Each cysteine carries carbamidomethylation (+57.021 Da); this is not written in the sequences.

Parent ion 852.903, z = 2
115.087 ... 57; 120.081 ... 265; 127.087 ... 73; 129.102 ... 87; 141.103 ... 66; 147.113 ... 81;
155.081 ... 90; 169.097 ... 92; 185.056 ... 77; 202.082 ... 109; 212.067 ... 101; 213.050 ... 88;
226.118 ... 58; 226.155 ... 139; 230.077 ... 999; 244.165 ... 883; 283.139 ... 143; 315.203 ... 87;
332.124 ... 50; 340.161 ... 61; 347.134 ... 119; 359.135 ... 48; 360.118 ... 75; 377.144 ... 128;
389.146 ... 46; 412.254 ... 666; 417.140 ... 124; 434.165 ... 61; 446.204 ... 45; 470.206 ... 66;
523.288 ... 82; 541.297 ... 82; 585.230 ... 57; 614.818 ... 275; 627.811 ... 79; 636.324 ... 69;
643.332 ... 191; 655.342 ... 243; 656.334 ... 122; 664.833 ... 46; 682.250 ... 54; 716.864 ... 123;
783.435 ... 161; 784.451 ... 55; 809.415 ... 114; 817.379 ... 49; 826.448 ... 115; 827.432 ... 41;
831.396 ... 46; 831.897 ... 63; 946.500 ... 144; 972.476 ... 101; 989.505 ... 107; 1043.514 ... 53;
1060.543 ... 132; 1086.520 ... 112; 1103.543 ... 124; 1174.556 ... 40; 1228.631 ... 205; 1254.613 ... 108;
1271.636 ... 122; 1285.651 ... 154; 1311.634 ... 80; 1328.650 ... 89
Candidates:
1. DNFGPANYK[Carbamyl]NEPAPK 90%
PTMs: carbamylation on K9
Elemental formula: C75H109N21O25
Backbone bonds with an ion: 12 of 14
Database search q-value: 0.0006
Measured neutral mass: 1703.791 Da
Residues whose order the peaks leave open: D1-N2, P5-A6
Fragment matches: 120.08: imm F, 127.09: internal-GP-CO, 129.10: y1-H2O+, 141.10: internal-PA-CO, 147.11: y1+, 155.08: internal-GP, 169.10: internal-PA, 202.08: a2+, 212.07: b2-H2O+, 213.05: b2-NH3+, 226.12: internal-GPA, 226.16: y2-H2O+, 230.08: b2+, 244.17: y2+, 283.14: internal-PAN, 315.20: y3+, 340.16: internal-GPAN, 359.14: b3-H2O+, 360.12: b3-NH3+, 377.14: b3+, 412.25: y4+, 417.14: b4-NH3+, 434.17: b4+, 446.20: internal-PANY, 523.29: y5-H2O+, 541.30: y5+, 585.23: b6-NH3+, 627.81: y11-NH3++, 636.32: y11++, 655.34: y6+, 664.83: y12++, 809.42: y7-NH3+, 826.45: y7+, 972.48: y8-NH3+, 989.51: y8+, 1086.52: y9-NH3+, 1103.54: y9+, 1254.61: y11-NH3+, 1271.64: y11+, 1311.63: y12-NH3+, 1328.65: y12+

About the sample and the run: This sample is of Streptomyces coelicolor origin. The study maps lysine acetylation and succinylation in Streptomyces coelicolor and tests how deleting the sirtuin-type deacylases CobB1 and CobB2 changes them. Wild type was profiled for the acetylome, and wild type, ∆SccobB1 and ∆SccobB2 were quantified in three biological replicates after antibody enrichment of acetylated or succinylated peptides. Sample conditions: strain: M145; material: mycelium cells; medium: TSB with 50 mM glucose; time: log phase, 2 days. Proteins were digested with trypsin. Fragment spectra were generated by HCD and measured on Q Exactive HF-X.